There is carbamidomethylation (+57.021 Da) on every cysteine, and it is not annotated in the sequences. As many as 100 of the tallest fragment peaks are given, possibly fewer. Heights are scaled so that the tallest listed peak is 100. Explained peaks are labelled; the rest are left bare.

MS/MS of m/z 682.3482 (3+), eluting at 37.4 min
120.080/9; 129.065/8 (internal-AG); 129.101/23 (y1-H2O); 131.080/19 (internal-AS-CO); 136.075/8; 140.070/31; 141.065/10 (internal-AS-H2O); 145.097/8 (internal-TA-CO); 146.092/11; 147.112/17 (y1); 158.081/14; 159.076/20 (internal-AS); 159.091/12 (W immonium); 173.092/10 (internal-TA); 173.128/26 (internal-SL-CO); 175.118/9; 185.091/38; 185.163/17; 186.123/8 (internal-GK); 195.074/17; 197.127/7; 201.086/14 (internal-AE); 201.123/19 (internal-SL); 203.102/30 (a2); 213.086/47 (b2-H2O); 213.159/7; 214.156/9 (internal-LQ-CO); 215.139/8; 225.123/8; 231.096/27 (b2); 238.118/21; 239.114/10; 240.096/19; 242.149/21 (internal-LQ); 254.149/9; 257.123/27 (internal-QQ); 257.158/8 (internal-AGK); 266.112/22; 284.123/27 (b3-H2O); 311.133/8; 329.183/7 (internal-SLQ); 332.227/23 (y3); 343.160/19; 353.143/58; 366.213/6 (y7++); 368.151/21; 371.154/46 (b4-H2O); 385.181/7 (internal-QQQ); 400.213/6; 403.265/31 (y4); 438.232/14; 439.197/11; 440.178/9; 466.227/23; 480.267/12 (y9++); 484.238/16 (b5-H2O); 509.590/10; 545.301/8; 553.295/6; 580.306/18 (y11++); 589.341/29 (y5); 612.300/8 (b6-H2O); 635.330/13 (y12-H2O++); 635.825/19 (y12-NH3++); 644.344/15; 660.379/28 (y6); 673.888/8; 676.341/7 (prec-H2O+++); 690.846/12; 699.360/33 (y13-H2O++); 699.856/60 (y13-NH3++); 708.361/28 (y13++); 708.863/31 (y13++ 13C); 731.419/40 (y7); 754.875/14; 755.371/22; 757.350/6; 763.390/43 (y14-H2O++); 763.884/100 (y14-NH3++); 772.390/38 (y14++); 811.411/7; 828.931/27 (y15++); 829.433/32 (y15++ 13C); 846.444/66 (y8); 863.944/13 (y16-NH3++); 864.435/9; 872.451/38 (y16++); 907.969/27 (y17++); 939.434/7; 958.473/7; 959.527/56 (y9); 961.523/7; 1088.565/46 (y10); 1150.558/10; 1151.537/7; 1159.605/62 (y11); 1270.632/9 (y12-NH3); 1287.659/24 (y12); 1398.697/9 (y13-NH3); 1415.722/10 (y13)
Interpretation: ETASLQQQAELDAAWAGKK
Confidence in the match: 0.99
Modifications: none
Elemental formula: C88H141N25O31
Calculated monoisotopic mass: 2044.0225 Da
Error: +0.1 ppm
Explained intensity: 71%
Species: Caenorhabditis elegans
Neutral mass: 2044.023 Da
Stretches of unproven order: E1-T2, G17-K18

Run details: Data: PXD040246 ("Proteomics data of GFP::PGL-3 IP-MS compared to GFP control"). Sample from Caenorhabditis elegans. Conditions of this sample: material: embryos; treatment: heat stress (26 °C); extract: GFP-Trap immunoprecipitation. Peptides were generated by digestion with trypsin. Acquisition details: instrument Orbitrap Exploris 480, fragmentation HCD.